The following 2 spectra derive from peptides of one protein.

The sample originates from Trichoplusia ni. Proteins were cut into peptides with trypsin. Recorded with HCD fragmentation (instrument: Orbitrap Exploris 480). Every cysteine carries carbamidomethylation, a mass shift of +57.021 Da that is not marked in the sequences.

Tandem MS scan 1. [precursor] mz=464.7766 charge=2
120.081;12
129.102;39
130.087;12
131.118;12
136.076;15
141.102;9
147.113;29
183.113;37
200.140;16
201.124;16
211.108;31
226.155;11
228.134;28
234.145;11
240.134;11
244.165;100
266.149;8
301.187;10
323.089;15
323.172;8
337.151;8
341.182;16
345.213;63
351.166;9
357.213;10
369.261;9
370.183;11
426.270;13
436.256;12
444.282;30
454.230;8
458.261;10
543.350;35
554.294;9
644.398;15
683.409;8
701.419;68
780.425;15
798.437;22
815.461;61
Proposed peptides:
1. LNGTVVTPK 99%
Ions assigned:
y_1	147.113
y_2	244.165
y_3	345.213
y_4	444.282
y_5	543.350
y_6	644.398
y_7	701.419
y_8	815.461
b_2	228.134
y_1-H2O	129.102
y_1-NH3	130.087
y_2-H2O	226.155
y_4-H2O	426.270
y_7-H2O	683.409
y_8-NH3	798.437
b_2-NH3	211.108
a_2	200.140
int TV-H2O	183.113
int TV	201.124
int GTVV	357.213

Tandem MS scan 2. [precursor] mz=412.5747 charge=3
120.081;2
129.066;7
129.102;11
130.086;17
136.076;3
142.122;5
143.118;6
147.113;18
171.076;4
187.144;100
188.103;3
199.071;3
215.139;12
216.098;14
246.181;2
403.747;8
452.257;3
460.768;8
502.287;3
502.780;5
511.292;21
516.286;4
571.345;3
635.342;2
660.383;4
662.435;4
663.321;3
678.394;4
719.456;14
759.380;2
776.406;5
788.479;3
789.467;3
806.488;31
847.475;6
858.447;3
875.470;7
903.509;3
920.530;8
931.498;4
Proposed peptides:
1. TLTNSGFRLVK 99%
Ions assigned:
y_1	147.113
y_2	246.181
y_5	662.435
y_6	719.456
y_7	806.488
y_7 2+	403.747
y_8	920.530
y_8 2+	460.768
y_9 2+	511.292
b_2	215.139
y_1-H2O	129.102
y_1-NH3	130.086
y_7-H2O	788.479
y_7-NH3	789.467
y_8-NH3	903.509
y_8-NH3 2+	452.257
y_9-H2O 2+	502.287
y_9-NH3 2+	502.780
a_2	187.144
int TN-CO	188.103
int TN	216.098
imm(F)	120.081

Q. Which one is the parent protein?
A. Tubulin polyglutamylase TTLL4-like isoform X1 (LOC113499469, A0A7E5W516).

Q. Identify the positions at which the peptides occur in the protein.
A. LNGTVVTPK (460-468), TLTNSGFRLVK (561-571).

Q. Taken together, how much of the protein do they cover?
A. That is 20 of 1102 residues, so 2%.